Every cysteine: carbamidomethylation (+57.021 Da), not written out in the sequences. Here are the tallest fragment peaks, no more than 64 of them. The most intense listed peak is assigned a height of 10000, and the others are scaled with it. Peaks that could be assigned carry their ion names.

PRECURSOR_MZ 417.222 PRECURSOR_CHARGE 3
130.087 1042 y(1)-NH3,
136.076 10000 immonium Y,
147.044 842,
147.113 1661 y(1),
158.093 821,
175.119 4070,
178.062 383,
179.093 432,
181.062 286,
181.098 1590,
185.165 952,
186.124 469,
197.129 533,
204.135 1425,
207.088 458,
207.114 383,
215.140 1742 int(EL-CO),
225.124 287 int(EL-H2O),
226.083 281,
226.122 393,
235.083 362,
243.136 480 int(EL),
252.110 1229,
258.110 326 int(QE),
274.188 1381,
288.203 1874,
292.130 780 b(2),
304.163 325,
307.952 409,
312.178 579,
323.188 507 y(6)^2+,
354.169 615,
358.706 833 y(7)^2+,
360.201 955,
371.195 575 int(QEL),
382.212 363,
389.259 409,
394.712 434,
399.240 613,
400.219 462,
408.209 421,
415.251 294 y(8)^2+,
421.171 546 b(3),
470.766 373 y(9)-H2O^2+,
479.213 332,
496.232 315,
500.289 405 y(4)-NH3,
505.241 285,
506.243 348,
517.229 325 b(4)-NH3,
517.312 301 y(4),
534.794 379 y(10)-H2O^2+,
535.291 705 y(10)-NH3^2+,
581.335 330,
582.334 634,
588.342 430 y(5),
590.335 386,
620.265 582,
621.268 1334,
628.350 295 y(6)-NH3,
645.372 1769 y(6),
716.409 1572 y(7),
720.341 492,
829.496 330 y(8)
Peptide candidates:
1. YQELAGAQNKK | 99%
Modified residues: none
Molecular formula: C54H88N16O18
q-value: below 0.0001
Order not fixed by the main ion series: Y1-Q2, Q8-K10

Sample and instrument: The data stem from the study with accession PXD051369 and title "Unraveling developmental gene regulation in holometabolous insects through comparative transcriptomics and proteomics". The biological source of the sample is Bombyx mori. Sample details: material: whole animal; time: pupa, day 3 post-pupation; stage: pupa. The peptides come from proteins digested with trypsin. For these measurements the instrument was Orbitrap Exploris 480 and fragmentation was done by HCD.